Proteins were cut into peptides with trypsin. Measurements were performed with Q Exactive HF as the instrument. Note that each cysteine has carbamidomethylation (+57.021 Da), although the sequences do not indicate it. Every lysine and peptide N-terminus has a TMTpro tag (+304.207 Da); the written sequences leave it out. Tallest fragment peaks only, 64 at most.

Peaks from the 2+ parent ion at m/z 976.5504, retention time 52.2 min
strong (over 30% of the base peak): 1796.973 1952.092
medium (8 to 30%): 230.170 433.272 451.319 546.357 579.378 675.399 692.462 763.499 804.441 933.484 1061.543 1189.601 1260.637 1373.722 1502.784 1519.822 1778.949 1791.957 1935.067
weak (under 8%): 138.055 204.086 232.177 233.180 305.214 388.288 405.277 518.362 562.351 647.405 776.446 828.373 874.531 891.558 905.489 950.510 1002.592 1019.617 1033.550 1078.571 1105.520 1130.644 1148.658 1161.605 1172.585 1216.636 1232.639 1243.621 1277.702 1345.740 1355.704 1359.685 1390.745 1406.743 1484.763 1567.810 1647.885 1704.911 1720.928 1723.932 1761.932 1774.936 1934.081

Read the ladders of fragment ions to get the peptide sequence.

The uncharged mass of the precursor at m/z 976.5504 (2+) is 1951.086 Da.

The y-ion series, read from the C-terminus, with a start of 19.018 (water plus a proton):
y1 451.319: +432.301 = K(+304.21)
y2 579.378: +128.059 = Q
y3 692.462: +113.084 = L/I
y4 763.499: +71.037 = A
y5 891.558: +128.059 = Q
y6 1019.617: +128.059 = Q
y7 1148.658: +129.041 = E
y8 1277.702: +129.044 = E
y9 1406.743: +129.041 = E
y10 1519.822: +113.079 = L/I
Last y -> MH+ (whole peptide): 432.27 = Q with the terminal +304.21

Stepping through the b ions from the N-terminus, beginning from a proton (1.007):
b1 433.272: +432.265 = Q with the terminal +304.21
b2 546.357: +113.085 = L/I
b3 675.399: +129.042 = E
b4 804.441: +129.042 = E
b5 933.484: +129.043 = E
b6 1061.543: +128.059 = Q
b7 1189.601: +128.058 = Q
b8 1260.637: +71.036 = A
b9 1373.722: +113.085 = L/I
From the last b ion to the whole peptide (MH+ - H2O): 560.36 = a mass that would fit K(+304.21) + Q

We match the spectrum to QLEEEQQALQK, calculated mass 1951.087 Da. Caveat: nothing in these steps tells L from I.

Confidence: 0.99
Marked peaks: tag ion (305.214); a1 (405.277); b1 (433.272); y1 (451.319); a2 (518.362); b2 (546.357); y2-17 (562.351); y2 (579.378); a3 (647.405); b3 (675.399); y3 (692.462); y4 (763.499); a4 (776.446); b4 (804.441); y5-17 (874.531); y5 (891.558); a5 (905.489); b5 (933.484); y6-17 (1002.592); y6 (1019.617); a6 (1033.550); b6 (1061.543); y7-18 (1130.644); y7 (1148.658); a7 (1161.605); b7-17 (1172.585); b7 (1189.601); a8 (1232.639); b8-17 (1243.621); b8 (1260.637); y8 (1277.702); b9-18 (1355.704); b9 (1373.722); y9 (1406.743); b10-17 (1484.763); y10 (1519.822); precursor (1952.092)